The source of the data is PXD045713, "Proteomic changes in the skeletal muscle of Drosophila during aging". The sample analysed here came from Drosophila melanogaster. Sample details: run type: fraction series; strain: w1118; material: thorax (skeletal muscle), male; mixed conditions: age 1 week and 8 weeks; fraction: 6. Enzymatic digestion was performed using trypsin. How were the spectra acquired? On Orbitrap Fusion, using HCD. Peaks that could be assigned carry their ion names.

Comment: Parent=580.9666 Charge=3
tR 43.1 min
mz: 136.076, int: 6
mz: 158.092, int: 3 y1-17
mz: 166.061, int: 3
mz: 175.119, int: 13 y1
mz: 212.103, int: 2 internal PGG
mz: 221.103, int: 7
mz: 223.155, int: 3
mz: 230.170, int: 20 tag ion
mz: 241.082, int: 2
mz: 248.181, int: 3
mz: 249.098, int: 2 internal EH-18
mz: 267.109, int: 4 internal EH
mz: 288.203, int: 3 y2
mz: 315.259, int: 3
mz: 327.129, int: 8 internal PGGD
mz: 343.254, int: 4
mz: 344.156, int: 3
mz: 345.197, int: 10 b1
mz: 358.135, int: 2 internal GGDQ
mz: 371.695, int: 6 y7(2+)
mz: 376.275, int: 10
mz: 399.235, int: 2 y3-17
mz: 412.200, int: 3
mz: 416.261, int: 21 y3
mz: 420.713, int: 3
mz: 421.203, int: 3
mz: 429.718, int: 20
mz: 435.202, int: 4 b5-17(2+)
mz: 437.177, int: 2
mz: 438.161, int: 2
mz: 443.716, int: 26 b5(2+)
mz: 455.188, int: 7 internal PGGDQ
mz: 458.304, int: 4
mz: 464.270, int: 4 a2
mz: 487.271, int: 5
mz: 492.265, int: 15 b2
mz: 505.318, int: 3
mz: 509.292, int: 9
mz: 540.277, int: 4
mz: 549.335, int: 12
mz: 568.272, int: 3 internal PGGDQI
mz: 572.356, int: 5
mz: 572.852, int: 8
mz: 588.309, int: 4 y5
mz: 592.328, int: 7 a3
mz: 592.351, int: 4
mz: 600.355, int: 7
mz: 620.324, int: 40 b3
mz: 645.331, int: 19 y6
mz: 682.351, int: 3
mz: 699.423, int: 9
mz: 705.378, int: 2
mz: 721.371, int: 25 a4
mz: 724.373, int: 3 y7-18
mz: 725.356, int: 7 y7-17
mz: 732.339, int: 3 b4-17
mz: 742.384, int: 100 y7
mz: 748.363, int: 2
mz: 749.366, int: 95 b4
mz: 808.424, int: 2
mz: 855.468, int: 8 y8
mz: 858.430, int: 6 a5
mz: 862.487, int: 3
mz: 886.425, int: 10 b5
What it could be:
1. (+229.16)-DFQEHLPGGDQIR | confident, 99%
Modified residues: a TMT 6/10/11-plex tag on the N-terminus
Chemical formula: C73[13C]4H118N21[15N]O24
Calculated monoisotopic mass: 1739.8794 Da
Precursor error: -0.8 ppm
Backbone bonds with an ion: 11 of 12
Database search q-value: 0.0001
Protein match: Membrane-associated protein Hem (Hem, P55162)
Location: 941-953
Protein's organism: Drosophila melanogaster